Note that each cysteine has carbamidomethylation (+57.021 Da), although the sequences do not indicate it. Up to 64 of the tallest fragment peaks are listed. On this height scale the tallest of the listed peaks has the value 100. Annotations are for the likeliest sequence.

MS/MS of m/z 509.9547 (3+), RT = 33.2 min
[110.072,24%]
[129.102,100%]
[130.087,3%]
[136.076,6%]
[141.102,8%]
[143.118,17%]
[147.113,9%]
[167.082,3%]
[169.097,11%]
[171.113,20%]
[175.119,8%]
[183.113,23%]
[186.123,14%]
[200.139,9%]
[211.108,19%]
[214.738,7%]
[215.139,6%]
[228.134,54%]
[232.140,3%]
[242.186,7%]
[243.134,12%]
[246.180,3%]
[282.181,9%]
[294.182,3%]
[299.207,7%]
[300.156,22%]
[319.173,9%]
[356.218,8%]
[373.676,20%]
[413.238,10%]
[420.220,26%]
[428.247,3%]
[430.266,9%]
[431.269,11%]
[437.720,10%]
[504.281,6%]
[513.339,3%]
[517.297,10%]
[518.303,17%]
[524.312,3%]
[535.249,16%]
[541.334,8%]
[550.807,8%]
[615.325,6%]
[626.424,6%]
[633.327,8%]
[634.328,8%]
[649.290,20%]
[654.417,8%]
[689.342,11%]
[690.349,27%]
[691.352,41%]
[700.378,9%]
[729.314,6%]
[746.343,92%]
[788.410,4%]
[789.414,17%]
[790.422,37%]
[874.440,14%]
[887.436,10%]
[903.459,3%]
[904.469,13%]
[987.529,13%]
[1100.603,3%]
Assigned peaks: 175.119 y1; 232.140 y2; 319.173 y3; 420.220 y4; 535.249 y5; 649.290 y6; 746.343 y7; 373.676 y7 2+; 874.440 y8; 437.720 y8 2+; 987.529 y9; 1100.603 y10; 550.807 y10 2+; 615.325 y11 2+; 700.378 y13 2+; 186.123 b2; 299.207 b3; 428.247 b4; 541.334 b5; 654.417 b6; 729.314 y7-NH3; 169.097 b2-NH3; 282.181 b3-NH3; 141.102 b3-H2O 2+; 524.312 b5-NH3; 513.339 a5; 626.424 a6; 504.281 p-NH3 3+; 300.156 int GIE; 356.218 int IEL; 413.238 int GIEL
Interpretation: KGIELLKPNDTSGR
Confidence in the match: 99%
Modified residues: none
Bond coverage: 13 of 13
Source protein: Uncharacterized protein (DPMN_117771, A0A9D4JPL9)
Position in protein: 358-371
Protein's organism: Dreissena polymorpha
Order not shown by the fragments: none

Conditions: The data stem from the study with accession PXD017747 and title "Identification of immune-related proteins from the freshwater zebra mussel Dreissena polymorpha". The biological source of the sample is Dreissena polymorpha. Peptides were produced with trypsin as the protease. Instrument for these spectra: Q Exactive HF.